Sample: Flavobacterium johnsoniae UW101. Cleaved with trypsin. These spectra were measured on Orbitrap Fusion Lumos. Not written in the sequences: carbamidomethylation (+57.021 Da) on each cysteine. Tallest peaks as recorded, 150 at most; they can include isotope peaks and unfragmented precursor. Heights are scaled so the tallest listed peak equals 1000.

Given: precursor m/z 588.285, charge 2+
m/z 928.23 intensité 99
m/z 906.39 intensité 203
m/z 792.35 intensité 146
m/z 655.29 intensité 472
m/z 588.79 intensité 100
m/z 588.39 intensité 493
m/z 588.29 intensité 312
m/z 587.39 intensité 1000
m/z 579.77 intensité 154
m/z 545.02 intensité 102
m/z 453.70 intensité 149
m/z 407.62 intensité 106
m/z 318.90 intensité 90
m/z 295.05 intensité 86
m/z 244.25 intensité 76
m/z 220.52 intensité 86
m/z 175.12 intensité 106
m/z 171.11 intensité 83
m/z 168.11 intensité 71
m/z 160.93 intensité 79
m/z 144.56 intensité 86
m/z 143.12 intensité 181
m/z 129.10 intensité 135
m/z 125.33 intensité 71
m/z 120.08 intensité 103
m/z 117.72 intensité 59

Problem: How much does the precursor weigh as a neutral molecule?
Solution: 1174.555 Da; that is (m/z − 1.00728) times 2.

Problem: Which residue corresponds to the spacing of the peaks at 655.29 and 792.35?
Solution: They sit 137.06 apart, and that matches histidine (H) (residue mass 137.06).

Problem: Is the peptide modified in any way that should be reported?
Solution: No, there is none to report.

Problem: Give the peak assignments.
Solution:
| m/z | ion |
|---|---|
| 175.12 | y1 +R |
| 655.29 | y5 |
| 792.35 | y6 +H |
| 906.39 | y7 +N |
| 453.70 | y7++ |
| 171.11 | b2 +GI |
| 143.12 | a2 |
| 579.77 | parent-NH3++ |
| 588.29 | parent++ |
| 588.79 | parent++ iso1 |

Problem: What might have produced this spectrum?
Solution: {"GIVNHGMYER": "99%"}

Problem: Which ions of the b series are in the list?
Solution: b2.

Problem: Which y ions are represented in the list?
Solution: y1, y5, y6 and y7.

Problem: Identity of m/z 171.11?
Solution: The peak at m/z 171.11 comes from b2, that is, the first 2 residues (GI), charge 1+.